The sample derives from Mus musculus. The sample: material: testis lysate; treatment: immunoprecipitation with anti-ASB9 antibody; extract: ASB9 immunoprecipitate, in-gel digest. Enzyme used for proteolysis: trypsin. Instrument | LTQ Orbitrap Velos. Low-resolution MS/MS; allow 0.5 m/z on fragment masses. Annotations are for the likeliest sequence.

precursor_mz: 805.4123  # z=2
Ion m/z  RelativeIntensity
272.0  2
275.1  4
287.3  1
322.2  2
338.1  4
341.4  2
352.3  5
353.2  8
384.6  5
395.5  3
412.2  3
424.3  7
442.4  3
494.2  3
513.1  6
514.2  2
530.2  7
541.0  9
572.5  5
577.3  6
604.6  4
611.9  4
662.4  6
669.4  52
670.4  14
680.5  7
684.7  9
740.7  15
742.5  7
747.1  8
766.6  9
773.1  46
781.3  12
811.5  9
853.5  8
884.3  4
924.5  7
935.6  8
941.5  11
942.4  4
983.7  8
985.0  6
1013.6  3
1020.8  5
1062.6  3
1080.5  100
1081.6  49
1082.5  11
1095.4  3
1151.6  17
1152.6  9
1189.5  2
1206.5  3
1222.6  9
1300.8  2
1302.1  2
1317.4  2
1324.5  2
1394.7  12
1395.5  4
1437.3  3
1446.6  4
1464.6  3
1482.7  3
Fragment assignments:
mz,ion
275.1,y2
287.3,b3
442.4,b5-NH3
513.1,b6-NH3
514.2,b6-NH3 iso1
530.2,b6
541.0,y11++
572.5,y5
611.9,y13++
662.4,y14++
669.4,y6
670.4,y6 iso1
740.7,y7
781.3,b9-H2O
811.5,y8
853.5,b10-NH3
924.5,b11-NH3
941.5,b11
942.4,b11 iso1
983.7,y10
1062.6,y11-H2O
1080.5,y11
1081.6,y11 iso1
1151.6,y12
1152.6,y12 iso1
1189.5,b14-NH3
1206.5,b14
1222.6,y13
1394.7,y15
1395.5,y15 iso1
1446.6,b16-NH3
Matches:
* QSATAAPGDAAPPAEKK - 0.99
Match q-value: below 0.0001
Protein match: Serine/threonine-protein phosphatase 1 regulatory subunit 10 (Ppp1r10, Q80W00)
Location: 246-262